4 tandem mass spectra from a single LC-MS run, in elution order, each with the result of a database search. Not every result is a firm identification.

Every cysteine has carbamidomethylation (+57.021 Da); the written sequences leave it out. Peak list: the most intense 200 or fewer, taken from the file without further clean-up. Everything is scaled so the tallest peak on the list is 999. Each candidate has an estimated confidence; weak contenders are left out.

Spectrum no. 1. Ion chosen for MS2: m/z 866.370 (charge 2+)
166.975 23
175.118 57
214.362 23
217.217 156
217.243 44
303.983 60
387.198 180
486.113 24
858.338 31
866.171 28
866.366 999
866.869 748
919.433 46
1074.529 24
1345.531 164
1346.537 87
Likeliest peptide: RLEGEEEEEEDPDR
Reliability: about even
Precursor neutral mass: 1730.725 Da
Ion assignments: y(1) 175.118, y(3) 387.198, b(11) 1345.531, precursor^2+ 866.366, precursor^2+ isotope 866.869, b(11) isotope 1346.537

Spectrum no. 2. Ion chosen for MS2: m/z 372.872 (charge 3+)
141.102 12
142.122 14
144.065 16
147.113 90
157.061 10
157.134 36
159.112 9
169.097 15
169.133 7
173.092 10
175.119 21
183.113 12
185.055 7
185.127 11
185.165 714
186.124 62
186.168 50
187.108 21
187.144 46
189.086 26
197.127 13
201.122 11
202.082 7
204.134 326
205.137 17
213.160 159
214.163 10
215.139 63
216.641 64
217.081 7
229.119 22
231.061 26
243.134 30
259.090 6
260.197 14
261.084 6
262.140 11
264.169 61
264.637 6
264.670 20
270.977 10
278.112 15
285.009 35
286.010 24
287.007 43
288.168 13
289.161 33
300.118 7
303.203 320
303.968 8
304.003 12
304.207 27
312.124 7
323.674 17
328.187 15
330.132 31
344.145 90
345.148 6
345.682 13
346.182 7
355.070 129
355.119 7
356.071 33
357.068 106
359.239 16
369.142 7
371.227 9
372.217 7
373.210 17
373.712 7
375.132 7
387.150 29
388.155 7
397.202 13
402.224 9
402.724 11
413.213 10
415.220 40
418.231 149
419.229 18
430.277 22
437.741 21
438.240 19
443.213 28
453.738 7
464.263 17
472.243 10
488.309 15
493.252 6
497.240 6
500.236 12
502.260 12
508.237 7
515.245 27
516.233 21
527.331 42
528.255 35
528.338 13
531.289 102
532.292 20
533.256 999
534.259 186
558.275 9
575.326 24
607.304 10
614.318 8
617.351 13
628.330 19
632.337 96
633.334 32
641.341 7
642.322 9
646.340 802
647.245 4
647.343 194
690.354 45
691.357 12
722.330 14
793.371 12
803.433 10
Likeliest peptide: LEALDANSRK
Reliability: highly likely
PTMs: none; Calculated mass: 1115.5935 Da; Precursor neutral mass: 1115.594 Da
Ion assignments: y(1) 147.113, y(5) 575.326, y(5)^2+ 288.168, y(6) 690.354, y(6)^2+ 345.682, y(7) 803.433, y(7)^2+ 402.224, y(8)^2+ 437.741, y(9)^2+ 502.260, b(2) 243.134, y(9)-H2O^2+ 493.252, a(2) 215.139, y(6)^2+ isotope 346.182, y(8)^2+ isotope 438.240, y(6) isotope 691.357

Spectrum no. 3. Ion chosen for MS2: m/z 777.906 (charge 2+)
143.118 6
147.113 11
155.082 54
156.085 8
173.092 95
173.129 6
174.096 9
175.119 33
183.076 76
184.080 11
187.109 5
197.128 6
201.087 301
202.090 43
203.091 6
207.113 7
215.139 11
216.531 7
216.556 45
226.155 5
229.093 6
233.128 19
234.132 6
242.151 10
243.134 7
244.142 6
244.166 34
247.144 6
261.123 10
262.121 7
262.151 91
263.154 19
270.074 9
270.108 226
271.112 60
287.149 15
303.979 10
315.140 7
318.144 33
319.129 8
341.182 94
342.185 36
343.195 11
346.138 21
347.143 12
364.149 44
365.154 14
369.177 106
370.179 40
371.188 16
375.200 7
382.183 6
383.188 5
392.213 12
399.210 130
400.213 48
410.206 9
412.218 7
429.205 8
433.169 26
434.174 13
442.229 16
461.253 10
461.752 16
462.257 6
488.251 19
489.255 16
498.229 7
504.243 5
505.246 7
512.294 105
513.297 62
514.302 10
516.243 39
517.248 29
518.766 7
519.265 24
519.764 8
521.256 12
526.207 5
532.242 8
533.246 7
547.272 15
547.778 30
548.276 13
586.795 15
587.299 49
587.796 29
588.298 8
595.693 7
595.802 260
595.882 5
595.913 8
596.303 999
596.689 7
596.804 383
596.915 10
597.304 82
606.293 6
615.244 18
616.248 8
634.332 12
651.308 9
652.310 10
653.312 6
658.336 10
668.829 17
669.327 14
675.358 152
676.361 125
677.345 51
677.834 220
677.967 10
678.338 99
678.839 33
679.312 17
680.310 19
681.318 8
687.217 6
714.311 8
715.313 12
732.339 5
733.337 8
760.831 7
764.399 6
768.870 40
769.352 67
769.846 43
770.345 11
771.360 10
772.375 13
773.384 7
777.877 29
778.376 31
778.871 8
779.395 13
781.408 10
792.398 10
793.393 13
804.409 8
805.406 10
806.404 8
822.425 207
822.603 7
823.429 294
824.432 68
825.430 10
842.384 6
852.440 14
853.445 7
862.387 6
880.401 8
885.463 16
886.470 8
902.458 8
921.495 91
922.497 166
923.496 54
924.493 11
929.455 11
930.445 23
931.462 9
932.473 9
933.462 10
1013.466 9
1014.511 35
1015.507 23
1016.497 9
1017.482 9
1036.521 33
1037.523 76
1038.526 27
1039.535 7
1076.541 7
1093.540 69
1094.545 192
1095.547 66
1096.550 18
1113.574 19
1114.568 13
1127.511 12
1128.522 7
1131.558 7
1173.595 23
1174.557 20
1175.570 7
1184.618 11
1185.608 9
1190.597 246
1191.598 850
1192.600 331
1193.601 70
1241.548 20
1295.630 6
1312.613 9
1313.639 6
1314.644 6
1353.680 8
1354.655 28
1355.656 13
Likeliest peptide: AGLEAVELDDGAAVPK
Reliability: highly likely
PTMs: none; Calculated mass: 1553.7937 Da; Precursor neutral mass: 1553.797 Da
Ion assignments: y(1) 147.113, y(2) 244.166, y(8) 772.375, y(9) 885.463, y(10) 1014.511, y(11) 1113.574, y(12) 1184.618, y(13) 1313.639, b(3) 242.151, b(4) 371.188, b(5) 442.229, b(10) 1013.466, y(2)-H2O 226.155, y(13)-H2O 1295.630, a(4) 343.195, y(8) isotope 773.384, y(9) isotope 886.470, y(10) isotope 1015.507, y(11) isotope 1114.568, y(13) isotope 1314.644

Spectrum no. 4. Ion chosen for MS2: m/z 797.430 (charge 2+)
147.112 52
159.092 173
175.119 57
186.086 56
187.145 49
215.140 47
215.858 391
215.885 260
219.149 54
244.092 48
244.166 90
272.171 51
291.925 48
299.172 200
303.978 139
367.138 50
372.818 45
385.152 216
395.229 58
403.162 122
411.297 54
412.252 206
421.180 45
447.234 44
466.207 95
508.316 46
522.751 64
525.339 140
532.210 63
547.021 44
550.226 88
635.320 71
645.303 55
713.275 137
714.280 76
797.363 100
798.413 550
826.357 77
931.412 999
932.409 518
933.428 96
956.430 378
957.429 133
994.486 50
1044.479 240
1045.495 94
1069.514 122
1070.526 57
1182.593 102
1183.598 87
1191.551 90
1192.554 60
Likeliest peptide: NALLLLPEDQQDPK
Reliability: almost certain
PTMs: none; Calculated mass: 1592.8410 Da; Precursor neutral mass: 1592.845 Da
Ion assignments: y(1) 147.112, y(2) 244.166, y(8) 956.430, y(9) 1069.514, y(10) 1182.593, b(2) 186.086, b(3) 299.172, b(4) 412.252, b(5) 525.339, y(7)-H2O^2+ 421.180, b(4)-NH3 395.229, b(5)-NH3 508.316, internal ALLL 411.297, internal PEDQQD 713.275, internal PEDQQD isotope 714.280, y(8) isotope 957.429, y(9) isotope 1070.526, y(10) isotope 1183.598
Further peaks fit a co-eluting peptide: ESWFLPEEEANSR/2 at m/z 797.36, with y(1) 175.119, b(3) 403.162, y(4) 447.234, b(4) 550.226, y(8) 931.412

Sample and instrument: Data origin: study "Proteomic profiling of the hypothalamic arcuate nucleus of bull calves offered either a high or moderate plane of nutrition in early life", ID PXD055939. Organism(s): Bos taurus. Recorded for this sample: material: hypothalamic arcuate nucleus. Cleavage enzyme: trypsin. Fragmentation was carried out by HCD, with Q Exactive HF as the instrument.